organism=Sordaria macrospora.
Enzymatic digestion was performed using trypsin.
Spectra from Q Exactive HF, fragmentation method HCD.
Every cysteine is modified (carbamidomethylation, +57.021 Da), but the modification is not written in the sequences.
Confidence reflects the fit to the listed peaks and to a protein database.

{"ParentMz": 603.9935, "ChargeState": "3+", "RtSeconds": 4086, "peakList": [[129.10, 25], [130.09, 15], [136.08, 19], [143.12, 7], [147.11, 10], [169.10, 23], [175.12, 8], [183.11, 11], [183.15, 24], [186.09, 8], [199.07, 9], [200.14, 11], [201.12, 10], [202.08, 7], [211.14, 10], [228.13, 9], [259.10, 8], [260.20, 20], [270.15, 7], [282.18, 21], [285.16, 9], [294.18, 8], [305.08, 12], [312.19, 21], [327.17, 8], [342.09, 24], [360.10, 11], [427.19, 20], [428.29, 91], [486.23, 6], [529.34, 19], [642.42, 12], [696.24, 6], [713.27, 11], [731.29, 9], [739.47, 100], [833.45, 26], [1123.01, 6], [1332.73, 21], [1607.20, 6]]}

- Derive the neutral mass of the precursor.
  It comes to 1808.959 Da, via (m/z − 1.00728) × 3.

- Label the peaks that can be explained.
  147.11 [y(1)+ +K], 260.20 [y(2)+ +L], 428.29 [y(4)+ +PA], 529.34 [y(5)+ +T], 642.42 [y(6)+ +L], 739.47 [y(7)+ +P], 360.10 [b(3)+ +EDD], 731.29 [b(7)+], 129.10 [y(1)-H2O+], 130.09 [y(1)-NH3+], 342.09 [b(3)-H2O+], 713.27 [b(7)-H2O+], 169.10 [PA internal], 183.11 [IS-H2O internal], 183.15 [LP-CO internal], 200.14 [LN-CO internal], 201.12 [IS internal], 202.08 [SN internal], 211.14 [LP internal], 228.13 [LN internal], 259.10 [SNG internal], 270.15 [TPA internal], 282.18 [PAL internal], 285.16 [NGL internal], 294.18 [PLT-H2O internal], 312.19 [PLT internal]

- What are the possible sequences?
  EDDISNGLNLPLTPALK, probability 99%

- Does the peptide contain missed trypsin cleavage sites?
  None.

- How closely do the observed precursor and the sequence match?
  The expected m/z is 603.9913, making the error +3.7 ppm.